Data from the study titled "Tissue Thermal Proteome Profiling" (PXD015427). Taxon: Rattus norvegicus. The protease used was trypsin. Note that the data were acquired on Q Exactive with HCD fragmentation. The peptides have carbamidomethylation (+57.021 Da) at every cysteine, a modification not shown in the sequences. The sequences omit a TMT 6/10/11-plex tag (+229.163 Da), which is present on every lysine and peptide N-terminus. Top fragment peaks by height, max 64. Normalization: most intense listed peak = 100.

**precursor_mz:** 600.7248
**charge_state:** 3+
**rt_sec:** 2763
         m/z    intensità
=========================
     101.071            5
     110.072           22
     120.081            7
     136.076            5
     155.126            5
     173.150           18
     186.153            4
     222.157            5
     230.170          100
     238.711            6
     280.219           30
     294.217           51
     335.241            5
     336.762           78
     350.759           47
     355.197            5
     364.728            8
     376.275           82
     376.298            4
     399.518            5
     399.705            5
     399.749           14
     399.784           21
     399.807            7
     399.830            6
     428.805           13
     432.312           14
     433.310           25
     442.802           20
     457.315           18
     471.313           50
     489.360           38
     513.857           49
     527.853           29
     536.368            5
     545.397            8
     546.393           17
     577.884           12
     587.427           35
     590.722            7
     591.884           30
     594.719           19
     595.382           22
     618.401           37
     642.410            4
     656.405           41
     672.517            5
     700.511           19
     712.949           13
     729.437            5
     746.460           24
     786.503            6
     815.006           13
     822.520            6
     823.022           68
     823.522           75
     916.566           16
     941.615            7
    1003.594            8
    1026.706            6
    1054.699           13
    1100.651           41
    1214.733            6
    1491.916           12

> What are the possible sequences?
* KIPSGLQELK (prob. 99%)

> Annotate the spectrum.
y1 (376.275) | y2 (489.360) | y3 (618.401) | y4 (746.460) | y6 (916.566) | y7 (1003.594) | y8 (1100.651) | b1 (587.427) | b1^2+ (294.217) | b2 (700.511) | b2^2+ (350.759) | b4^2+ (442.802) | b5 (941.615) | b5^2+ (471.313) | b6 (1054.699) | b6^2+ (527.853) | b7^2+ (591.884) | b8^2+ (656.405) | b9^2+ (712.949) | y4-NH3 (729.437) | y4-H2O^2+ (364.728) | a2 (672.517) | a6 (1026.706) | p-H2O^3+ (594.719) | IPSG internal (355.197) | Imm-Q (101.071) | intact tag (230.170)

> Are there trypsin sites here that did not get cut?
Missed cleavages: 1; C-terminal to K1.

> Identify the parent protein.
Asporin (Aspn, A0A1W2Q6A1), residues 308 to 317.